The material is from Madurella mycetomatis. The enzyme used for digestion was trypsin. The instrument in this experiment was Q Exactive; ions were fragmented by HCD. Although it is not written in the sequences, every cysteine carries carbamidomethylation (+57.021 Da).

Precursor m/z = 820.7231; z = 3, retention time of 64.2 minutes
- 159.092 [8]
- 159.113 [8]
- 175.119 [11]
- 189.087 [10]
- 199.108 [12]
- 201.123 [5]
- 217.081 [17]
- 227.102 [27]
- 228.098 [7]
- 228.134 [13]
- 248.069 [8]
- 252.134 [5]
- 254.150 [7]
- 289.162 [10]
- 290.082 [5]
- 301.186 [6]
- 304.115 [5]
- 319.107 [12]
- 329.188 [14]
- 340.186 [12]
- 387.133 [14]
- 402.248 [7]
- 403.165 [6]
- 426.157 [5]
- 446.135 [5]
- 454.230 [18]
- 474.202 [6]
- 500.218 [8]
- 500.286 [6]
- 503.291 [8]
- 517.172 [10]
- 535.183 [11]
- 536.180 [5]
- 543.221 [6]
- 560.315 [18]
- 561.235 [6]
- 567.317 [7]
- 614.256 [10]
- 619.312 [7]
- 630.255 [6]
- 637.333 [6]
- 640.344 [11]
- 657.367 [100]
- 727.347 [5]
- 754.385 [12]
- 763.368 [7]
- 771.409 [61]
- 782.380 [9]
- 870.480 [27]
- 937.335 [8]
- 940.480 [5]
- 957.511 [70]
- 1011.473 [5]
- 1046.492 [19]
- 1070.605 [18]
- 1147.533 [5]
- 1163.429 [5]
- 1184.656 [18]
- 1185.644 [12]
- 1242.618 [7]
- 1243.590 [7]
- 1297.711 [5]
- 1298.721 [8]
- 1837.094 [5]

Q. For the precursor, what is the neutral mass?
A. 2459.147 Da, i.e. (m/z − 1.00728) × 3.

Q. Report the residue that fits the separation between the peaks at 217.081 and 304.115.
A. The two peaks differ by 87.034; this matches serine (S), residue mass 87.032.

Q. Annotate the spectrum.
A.
175.119  y(1) +R
289.162  y(3) +GG
402.248  y(4) +L
503.291  y(5) +T
560.315  y(6) +G
657.367  y(7) +P
329.188  y(7)²⁺
771.409  y(8) +N
870.480  y(9) +V
957.511  y(10) +S
1070.605  y(11) +L
1184.656  y(12) +N
1297.711  y(13) +L
217.081  b(2) +SE
304.115  b(3) +S
535.183  b(5) +CA
937.335  b(8) +LEC
1163.429  b(10) +PE
640.344  y(7)-NH3
754.385  y(8)-NH3
940.480  y(10)-NH3
446.135  b(4)-H2O
517.172  b(5)-H2O
630.255  b(6)-H2O
189.087  a(2)
199.108  int PE-CO
201.123  int LS
227.102  int PE
228.134  int LN
248.069  int SC
290.082  int EC
319.107  int SCA
340.186  int PEL
387.133  int ECP
403.165  int LEC
454.230  int PELN
474.202  int CALE
500.218  int LECP
567.317  int PELNL
1298.721  y(13) M+1

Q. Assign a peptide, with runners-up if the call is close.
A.
  SESCALECPELNLSVNPGTLGGR (prob. 99%)

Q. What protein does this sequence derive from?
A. Zinc finger protein ZPR1 (MMYC01_200747, A0A175WIS4), residues 316 to 338.